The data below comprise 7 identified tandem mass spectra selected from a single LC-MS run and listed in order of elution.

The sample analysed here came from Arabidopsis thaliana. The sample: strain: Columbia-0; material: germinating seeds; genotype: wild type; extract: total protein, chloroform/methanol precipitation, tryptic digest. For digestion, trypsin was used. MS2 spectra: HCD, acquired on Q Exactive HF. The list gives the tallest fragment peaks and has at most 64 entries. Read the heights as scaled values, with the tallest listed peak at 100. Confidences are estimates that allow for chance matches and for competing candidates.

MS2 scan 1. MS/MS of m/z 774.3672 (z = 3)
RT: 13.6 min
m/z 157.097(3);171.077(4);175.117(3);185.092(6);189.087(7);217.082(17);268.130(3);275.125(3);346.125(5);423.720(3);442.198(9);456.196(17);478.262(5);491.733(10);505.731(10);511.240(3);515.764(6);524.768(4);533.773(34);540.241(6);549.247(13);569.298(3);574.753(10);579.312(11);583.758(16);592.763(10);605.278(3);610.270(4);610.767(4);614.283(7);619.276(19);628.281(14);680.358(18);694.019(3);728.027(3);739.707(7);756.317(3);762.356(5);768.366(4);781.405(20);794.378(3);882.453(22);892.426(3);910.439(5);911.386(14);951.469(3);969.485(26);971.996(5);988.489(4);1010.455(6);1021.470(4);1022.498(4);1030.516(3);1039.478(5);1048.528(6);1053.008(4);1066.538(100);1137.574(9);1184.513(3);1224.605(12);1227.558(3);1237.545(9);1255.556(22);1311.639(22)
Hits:
1. TDEGNKEHVSSAPSTTTTTTTR (confidence 99%)
Fragment assignments:
m/z 157.097(3) [int(PS-CO)];171.077(4) [unknown];175.117(3) [y1];185.092(6) [int(PS)];189.087(7) [a2];217.082(17) [b2];268.130(3) [unknown];275.125(3) [unknown];346.125(5) [b3];423.720(3) [unknown];442.198(9) [unknown];456.196(17) [b8^2];478.262(5) [y4];491.733(10) [unknown];505.731(10) [b9^2];511.240(3) [unknown];515.764(6) [unknown];524.768(4) [y10-H2O^2];533.773(34) [y10^2];540.241(6) [b10-H2O^2];549.247(13) [b10^2];569.298(3) [unknown];574.753(10) [unknown];579.312(11) [y5];583.758(16) [b11-H2O^2];592.763(10) [b11^2];605.278(3) [unknown];610.270(4) [unknown];610.767(4) [unknown];614.283(7) [unknown];619.276(19) [b12-H2O^2];628.281(14) [b12^2];680.358(18) [y6];694.019(3) [unknown];728.027(3) [unknown];739.707(7) [unknown];756.317(3) [b7-H2O];762.356(5) [unknown];768.366(4) [precursor-H2O^3];781.405(20) [y7];794.378(3) [unknown];882.453(22) [y8];892.426(3) [unknown];910.439(5) [unknown];911.386(14) [b8];951.469(3) [y9-H2O];969.485(26) [y9];971.996(5) [unknown];988.489(4) [y19^2];1010.455(6) [b9];1021.470(4) [unknown];1022.498(4) [unknown];1030.516(3) [unknown];1039.478(5) [unknown];1048.528(6) [y10-H2O];1053.008(4) [y20^2];1066.538(100) [y10];1137.574(9) [y11];1184.513(3) [b11];1224.605(12) [y12];1227.558(3) [a12];1237.545(9) [b12-H2O];1255.556(22) [b12];1311.639(22) [y13]

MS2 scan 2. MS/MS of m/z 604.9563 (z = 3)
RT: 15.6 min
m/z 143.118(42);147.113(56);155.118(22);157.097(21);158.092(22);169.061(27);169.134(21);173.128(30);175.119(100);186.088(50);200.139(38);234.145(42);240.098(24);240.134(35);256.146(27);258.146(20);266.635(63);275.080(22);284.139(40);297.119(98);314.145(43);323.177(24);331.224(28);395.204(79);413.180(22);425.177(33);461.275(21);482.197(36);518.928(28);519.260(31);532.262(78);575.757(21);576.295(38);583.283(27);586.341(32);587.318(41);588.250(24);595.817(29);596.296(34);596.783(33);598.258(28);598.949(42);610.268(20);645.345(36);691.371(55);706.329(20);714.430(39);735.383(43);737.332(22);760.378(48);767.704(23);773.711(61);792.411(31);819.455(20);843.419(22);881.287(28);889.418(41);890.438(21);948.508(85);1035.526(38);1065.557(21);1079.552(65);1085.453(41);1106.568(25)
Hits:
1. EEHEKASLEDIHGYR (confidence 90%)
Fragment assignments:
m/z 143.118(42) [unknown];147.113(56) [unknown];155.118(22) [unknown];157.097(21) [unknown];158.092(22) [y1-NH3];169.061(27) [unknown];169.134(21) [unknown];173.128(30) [unknown];175.119(100) [y1];186.088(50) [unknown];200.139(38) [unknown];234.145(42) [unknown];240.098(24) [unknown];240.134(35) [unknown];256.146(27) [unknown];258.146(20) [unknown];266.635(63) [y4^2];275.080(22) [unknown];284.139(40) [unknown];297.119(98) [unknown];314.145(43) [unknown];323.177(24) [y5^2];331.224(28) [unknown];395.204(79) [y3];413.180(22) [unknown];425.177(33) [unknown];461.275(21) [unknown];482.197(36) [unknown];518.928(28) [y13^3];519.260(31) [y13^3+i];532.262(78) [y4];575.757(21) [b10-H2O^2];576.295(38) [unknown];583.283(27) [unknown];586.341(32) [unknown];587.318(41) [unknown];588.250(24) [unknown];595.817(29) [unknown];596.296(34) [unknown];596.783(33) [unknown];598.258(28) [unknown];598.949(42) [precursor-H2O^3];610.268(20) [unknown];645.345(36) [y5];691.371(55) [unknown];706.329(20) [unknown];714.430(39) [unknown];735.383(43) [unknown];737.332(22) [unknown];760.378(48) [y6];767.704(23) [unknown];773.711(61) [unknown];792.411(31) [unknown];819.455(20) [unknown];843.419(22) [unknown];881.287(28) [unknown];889.418(41) [y7];890.438(21) [unknown];948.508(85) [unknown];1035.526(38) [unknown];1065.557(21) [unknown];1079.552(65) [unknown];1085.453(41) [unknown];1106.568(25) [unknown]

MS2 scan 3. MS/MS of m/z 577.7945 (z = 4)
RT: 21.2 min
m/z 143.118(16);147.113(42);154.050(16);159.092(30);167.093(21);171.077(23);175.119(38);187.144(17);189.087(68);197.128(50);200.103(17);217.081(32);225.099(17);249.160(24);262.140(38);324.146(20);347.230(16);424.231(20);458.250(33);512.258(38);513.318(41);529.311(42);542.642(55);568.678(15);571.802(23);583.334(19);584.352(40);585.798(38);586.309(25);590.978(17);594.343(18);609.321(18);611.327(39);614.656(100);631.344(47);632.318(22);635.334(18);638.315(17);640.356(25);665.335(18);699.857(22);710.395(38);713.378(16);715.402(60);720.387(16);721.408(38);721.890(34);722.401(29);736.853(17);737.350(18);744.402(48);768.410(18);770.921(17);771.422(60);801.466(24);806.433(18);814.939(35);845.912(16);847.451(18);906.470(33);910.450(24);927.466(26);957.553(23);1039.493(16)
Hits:
1. RGGPGSVVHWHVEYEKIDDK (confidence 99%)
Fragment assignments:
m/z 143.118(16) [unknown];147.113(42) [y1];154.050(16) [unknown];159.092(30) [immonium W];167.093(21) [unknown];171.077(23) [unknown];175.119(38) [unknown];187.144(17) [unknown];189.087(68) [y3^2];197.128(50) [unknown];200.103(17) [unknown];217.081(32) [unknown];225.099(17) [unknown];249.160(24) [unknown];262.140(38) [y2];324.146(20) [unknown];347.230(16) [unknown];424.231(20) [b9^2];458.250(33) [unknown];512.258(38) [b6];513.318(41) [unknown];529.311(42) [unknown];542.642(55) [unknown];568.678(15) [unknown];571.802(23) [unknown];583.334(19) [a7];584.352(40) [unknown];585.798(38) [b11^2];586.309(25) [unknown];590.978(17) [unknown];594.343(18) [unknown];609.321(18) [unknown];611.327(39) [b7];614.656(100) [unknown];631.344(47) [unknown];632.318(22) [unknown];635.334(18) [b12^2];638.315(17) [y10^2];640.356(25) [unknown];665.335(18) [unknown];699.857(22) [b13^2];710.395(38) [b8];713.378(16) [unknown];715.402(60) [unknown];720.387(16) [unknown];721.408(38) [unknown];721.890(34) [unknown];722.401(29) [unknown];736.853(17) [unknown];737.350(18) [unknown];744.402(48) [unknown];768.410(18) [unknown];770.921(17) [unknown];771.422(60) [unknown];801.466(24) [unknown];806.433(18) [unknown];814.939(35) [unknown];845.912(16) [b15^2];847.451(18) [b9];906.470(33) [unknown];910.450(24) [y7];927.466(26) [unknown];957.553(23) [unknown];1039.493(16) [y8]

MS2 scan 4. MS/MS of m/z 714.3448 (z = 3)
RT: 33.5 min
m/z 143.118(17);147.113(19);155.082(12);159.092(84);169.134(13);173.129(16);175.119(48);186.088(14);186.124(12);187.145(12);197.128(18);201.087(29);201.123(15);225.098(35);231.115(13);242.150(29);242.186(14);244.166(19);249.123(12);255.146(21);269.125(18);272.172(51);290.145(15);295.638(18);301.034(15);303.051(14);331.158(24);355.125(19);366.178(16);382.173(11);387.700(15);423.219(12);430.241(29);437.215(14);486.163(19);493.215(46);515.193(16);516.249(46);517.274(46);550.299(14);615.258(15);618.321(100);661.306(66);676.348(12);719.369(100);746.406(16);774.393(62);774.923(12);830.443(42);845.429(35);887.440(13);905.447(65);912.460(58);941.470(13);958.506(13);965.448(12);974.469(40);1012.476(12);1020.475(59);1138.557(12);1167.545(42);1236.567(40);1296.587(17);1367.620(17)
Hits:
1. SHPGNPAIAEFDWTTSGTPR (confidence 99%)
Fragment assignments:
m/z 143.118(17) [unknown];147.113(19) [unknown];155.082(12) [int(PG)];159.092(84) [immonium W];169.134(13) [unknown];173.129(16) [unknown];175.119(48) [y1];186.088(14) [unknown];186.124(12) [unknown];187.145(12) [unknown];197.128(18) [unknown];201.087(29) [int(AE)];201.123(15) [unknown];225.098(35) [b2];231.115(13) [unknown];242.150(29) [unknown];242.186(14) [unknown];244.166(19) [unknown];249.123(12) [unknown];255.146(21) [y2-NH3];269.125(18) [int(PGN)];272.172(51) [y2];290.145(15) [unknown];295.638(18) [b6^2];301.034(15) [unknown];303.051(14) [unknown];331.158(24) [b7^2];355.125(19) [unknown];366.178(16) [int(PGNP)];382.173(11) [unknown];387.700(15) [b8^2];423.219(12) [b9^2];430.241(29) [y4];437.215(14) [int(PGNPA)];486.163(19) [unknown];493.215(46) [b5];515.193(16) [unknown];516.249(46) [unknown];517.274(46) [y5];550.299(14) [int(PGNPAI)];615.258(15) [unknown];618.321(100) [y6];661.306(66) [b7];676.348(12) [unknown];719.369(100) [y7];746.406(16) [unknown];774.393(62) [b8];774.923(12) [unknown];830.443(42) [unknown];845.429(35) [b9];887.440(13) [y8-H2O];905.447(65) [y8];912.460(58) [unknown];941.470(13) [unknown];958.506(13) [unknown];965.448(12) [unknown];974.469(40) [b10];1012.476(12) [unknown];1020.475(59) [y9];1138.557(12) [unknown];1167.545(42) [y10];1236.567(40) [b12];1296.587(17) [y11];1367.620(17) [y12]

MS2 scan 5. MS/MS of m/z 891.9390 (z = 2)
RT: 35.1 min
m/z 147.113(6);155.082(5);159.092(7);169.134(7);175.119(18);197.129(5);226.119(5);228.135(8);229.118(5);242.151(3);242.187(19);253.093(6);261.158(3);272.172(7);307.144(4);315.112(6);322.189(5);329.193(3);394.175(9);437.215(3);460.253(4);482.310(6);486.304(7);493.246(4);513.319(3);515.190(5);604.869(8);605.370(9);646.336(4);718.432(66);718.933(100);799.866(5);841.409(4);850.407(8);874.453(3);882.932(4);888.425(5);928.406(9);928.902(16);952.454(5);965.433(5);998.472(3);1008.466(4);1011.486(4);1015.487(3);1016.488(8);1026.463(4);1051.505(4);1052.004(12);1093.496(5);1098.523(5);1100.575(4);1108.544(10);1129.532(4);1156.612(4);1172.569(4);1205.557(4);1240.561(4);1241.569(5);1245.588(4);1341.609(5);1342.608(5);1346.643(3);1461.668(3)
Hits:
1. ALHDTFSSFGNIVSC(+57.02)K (confidence 90%)
Fragment assignments:
m/z 147.113(6) [y1];155.082(5) [unknown];159.092(7) [unknown];169.134(7) [unknown];175.119(18) [unknown];197.129(5) [unknown];226.119(5) [unknown];228.135(8) [unknown];229.118(5) [unknown];242.151(3) [unknown];242.187(19) [unknown];253.093(6) [unknown];261.158(3) [unknown];272.172(7) [unknown];307.144(4) [y2];315.112(6) [unknown];322.189(5) [b3];329.193(3) [unknown];394.175(9) [y3];437.215(3) [b4];460.253(4) [unknown];482.310(6) [unknown];486.304(7) [unknown];493.246(4) [y4];513.319(3) [unknown];515.190(5) [unknown];604.869(8) [unknown];605.370(9) [unknown];646.336(4) [unknown];718.432(66) [unknown];718.933(100) [unknown];799.866(5) [y14^2];841.409(4) [unknown];850.407(8) [unknown];874.453(3) [unknown];882.932(4) [precursor-H2O^2];888.425(5) [unknown];928.406(9) [unknown];928.902(16) [unknown];952.454(5) [unknown];965.433(5) [unknown];998.472(3) [unknown];1008.466(4) [unknown];1011.486(4) [y9];1015.487(3) [unknown];1016.488(8) [unknown];1026.463(4) [unknown];1051.505(4) [unknown];1052.004(12) [unknown];1093.496(5) [unknown];1098.523(5) [y10];1100.575(4) [unknown];1108.544(10) [unknown];1129.532(4) [unknown];1156.612(4) [unknown];1172.569(4) [unknown];1205.557(4) [unknown];1240.561(4) [unknown];1241.569(5) [unknown];1245.588(4) [y11];1341.609(5) [unknown];1342.608(5) [unknown];1346.643(3) [y12];1461.668(3) [y13]

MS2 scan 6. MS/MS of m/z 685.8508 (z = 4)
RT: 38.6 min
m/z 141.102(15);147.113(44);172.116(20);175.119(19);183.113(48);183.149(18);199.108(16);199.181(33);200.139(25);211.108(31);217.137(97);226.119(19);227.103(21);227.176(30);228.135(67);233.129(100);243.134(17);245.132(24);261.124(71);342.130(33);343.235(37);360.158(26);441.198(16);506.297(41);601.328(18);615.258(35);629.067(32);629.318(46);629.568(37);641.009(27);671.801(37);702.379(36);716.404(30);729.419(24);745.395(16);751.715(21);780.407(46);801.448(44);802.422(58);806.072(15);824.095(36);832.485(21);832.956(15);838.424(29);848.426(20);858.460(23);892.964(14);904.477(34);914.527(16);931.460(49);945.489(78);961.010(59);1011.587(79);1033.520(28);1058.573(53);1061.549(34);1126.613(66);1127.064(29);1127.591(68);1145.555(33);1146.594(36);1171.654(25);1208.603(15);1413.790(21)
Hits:
1. INPYMSNPC(+57.02)HIELILSEKEEPVK (confidence 99%)
Fragment assignments:
m/z 141.102(15) [unknown];147.113(44) [y1];172.116(20) [unknown];175.119(19) [unknown];183.113(48) [unknown];183.149(18) [unknown];199.108(16) [unknown];199.181(33) [unknown];200.139(25) [a2];211.108(31) [b2-NH3];217.137(97) [unknown];226.119(19) [unknown];227.103(21) [unknown];227.176(30) [unknown];228.135(67) [b2];233.129(100) [unknown];243.134(17) [unknown];245.132(24) [unknown];261.124(71) [unknown];342.130(33) [unknown];343.235(37) [y3];360.158(26) [unknown];441.198(16) [unknown];506.297(41) [unknown];601.328(18) [y5];615.258(35) [unknown];629.067(32) [y21^4];629.318(46) [y21^4+i];629.568(37) [y21^4+2i];641.009(27) [y16^3];671.801(37) [unknown];702.379(36) [unknown];716.404(30) [unknown];729.419(24) [y6];745.395(16) [unknown];751.715(21) [y19^3];780.407(46) [unknown];801.448(44) [unknown];802.422(58) [unknown];806.072(15) [y20^3];824.095(36) [unknown];832.485(21) [unknown];832.956(15) [unknown];838.424(29) [y21^3];848.426(20) [unknown];858.460(23) [y7];892.964(14) [unknown];904.477(34) [unknown];914.527(16) [unknown];931.460(49) [unknown];945.489(78) [y8];961.010(59) [y16^2];1011.587(79) [unknown];1033.520(28) [unknown];1058.573(53) [y9];1061.549(34) [y18^2];1126.613(66) [unknown];1127.064(29) [y19^2];1127.591(68) [unknown];1145.555(33) [unknown];1146.594(36) [unknown];1171.654(25) [y10];1208.603(15) [y20^2];1413.790(21) [y12]

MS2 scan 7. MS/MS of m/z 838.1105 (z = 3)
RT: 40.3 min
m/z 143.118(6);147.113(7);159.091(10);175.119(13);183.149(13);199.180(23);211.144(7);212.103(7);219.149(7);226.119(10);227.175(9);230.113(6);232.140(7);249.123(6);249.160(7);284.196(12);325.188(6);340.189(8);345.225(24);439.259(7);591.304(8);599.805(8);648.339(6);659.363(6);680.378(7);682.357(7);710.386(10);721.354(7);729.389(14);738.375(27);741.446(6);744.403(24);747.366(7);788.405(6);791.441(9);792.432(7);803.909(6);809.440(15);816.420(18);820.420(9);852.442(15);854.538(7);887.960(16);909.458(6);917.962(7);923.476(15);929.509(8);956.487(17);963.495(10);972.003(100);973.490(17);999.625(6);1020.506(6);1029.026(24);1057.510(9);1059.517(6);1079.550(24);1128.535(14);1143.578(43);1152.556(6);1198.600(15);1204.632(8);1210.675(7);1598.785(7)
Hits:
1. IIGATNPAASEPGTIRGDFAIDIGR (confidence 99%)
Fragment assignments:
m/z 143.118(6) [unknown];147.113(7) [unknown];159.091(10) [unknown];175.119(13) [y1];183.149(13) [unknown];199.180(23) [a2];211.144(7) [unknown];212.103(7) [int(NP)];219.149(7) [unknown];226.119(10) [unknown];227.175(9) [b2];230.113(6) [int(GAT)];232.140(7) [y2];249.123(6) [unknown];249.160(7) [unknown];284.196(12) [b3];325.188(6) [unknown];340.189(8) [unknown];345.225(24) [y3];439.259(7) [unknown];591.304(8) [unknown];599.805(8) [unknown];648.339(6) [unknown];659.363(6) [unknown];680.378(7) [unknown];682.357(7) [unknown];710.386(10) [unknown];721.354(7) [unknown];729.389(14) [unknown];738.375(27) [unknown];741.446(6) [unknown];744.403(24) [y14^2];747.366(7) [unknown];788.405(6) [unknown];791.441(9) [y7];792.432(7) [b9-NH3];803.909(6) [unknown];809.440(15) [unknown];816.420(18) [unknown];820.420(9) [unknown];852.442(15) [y16^2];854.538(7) [unknown];887.960(16) [y17^2];909.458(6) [unknown];917.962(7) [unknown];923.476(15) [y18^2];929.509(8) [unknown];956.487(17) [unknown];963.495(10) [y9];972.003(100) [y19^2];973.490(17) [unknown];999.625(6) [unknown];1020.506(6) [y20-NH3^2];1029.026(24) [y20^2];1057.510(9) [unknown];1059.517(6) [unknown];1079.550(24) [y21^2];1128.535(14) [unknown];1143.578(43) [y23^2];1152.556(6) [unknown];1198.600(15) [unknown];1204.632(8) [unknown];1210.675(7) [unknown];1598.785(7) [unknown]